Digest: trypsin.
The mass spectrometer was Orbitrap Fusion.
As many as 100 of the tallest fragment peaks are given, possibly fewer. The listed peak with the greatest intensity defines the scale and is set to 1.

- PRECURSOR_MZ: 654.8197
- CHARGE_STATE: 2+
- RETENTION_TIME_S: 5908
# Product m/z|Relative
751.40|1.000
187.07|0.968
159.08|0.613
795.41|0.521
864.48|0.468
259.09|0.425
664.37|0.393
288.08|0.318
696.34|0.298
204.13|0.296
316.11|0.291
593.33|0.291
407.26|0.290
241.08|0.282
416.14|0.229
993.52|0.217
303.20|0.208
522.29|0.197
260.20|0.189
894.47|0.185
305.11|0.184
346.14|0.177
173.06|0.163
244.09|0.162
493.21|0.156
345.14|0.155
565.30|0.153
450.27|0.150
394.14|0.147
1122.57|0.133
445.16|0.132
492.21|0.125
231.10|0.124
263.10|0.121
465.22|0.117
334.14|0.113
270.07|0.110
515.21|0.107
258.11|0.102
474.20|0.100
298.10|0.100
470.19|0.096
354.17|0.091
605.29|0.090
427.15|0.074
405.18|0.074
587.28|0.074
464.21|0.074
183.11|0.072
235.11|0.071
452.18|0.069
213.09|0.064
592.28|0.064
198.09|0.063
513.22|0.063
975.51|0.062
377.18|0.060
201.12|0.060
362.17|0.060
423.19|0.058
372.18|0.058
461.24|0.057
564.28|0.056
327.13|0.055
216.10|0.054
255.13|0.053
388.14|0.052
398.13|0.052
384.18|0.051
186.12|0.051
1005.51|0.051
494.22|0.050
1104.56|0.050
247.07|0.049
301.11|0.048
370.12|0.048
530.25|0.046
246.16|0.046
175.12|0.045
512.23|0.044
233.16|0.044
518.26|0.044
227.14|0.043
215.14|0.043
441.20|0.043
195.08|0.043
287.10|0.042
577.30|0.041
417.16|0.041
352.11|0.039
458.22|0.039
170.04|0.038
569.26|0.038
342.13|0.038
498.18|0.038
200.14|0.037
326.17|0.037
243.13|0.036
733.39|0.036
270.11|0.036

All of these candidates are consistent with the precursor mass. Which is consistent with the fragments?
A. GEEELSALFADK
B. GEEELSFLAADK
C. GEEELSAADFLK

GEEELSAADFLK, listed as C. Compare the matched b and y ions: 9 for A, 8 for B and 12 for C.

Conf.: confident, 99%
Peak labels: 751.40 -> y7, 187.07 -> b2, 159.08 -> a2, 864.48 -> y8, 259.09 -> int(EE), 664.37 -> y6, 316.11 -> b3, 593.33 -> y5, 407.26 -> y3, 241.08 -> int(EE-H2O), 993.52 -> y9, 522.29 -> y4, 260.20 -> y2, 345.14 -> int(SAAD), 1122.57 -> y10, 445.16 -> b4, 231.10 -> int(EE-CO), 263.10 -> int(DF), 334.14 -> int(ADF), 258.11 -> int(AAD), 298.10 -> b3-H2O, 354.17 -> int(EEL-H2O), 427.15 -> b4-H2O, 405.18 -> int(AADF), 183.11 -> int(LS-H2O), 235.11 -> int(DF-CO), 975.51 -> y9-H2O, 201.12 -> int(LS), 372.18 -> int(EEL), 388.14 -> int(EEE), 1104.56 -> y10-H2O, 370.12 -> int(EEE-H2O), 215.14 -> int(EL-CO), 417.16 -> a4, 243.13 -> int(EL), 733.39 -> y7-H2O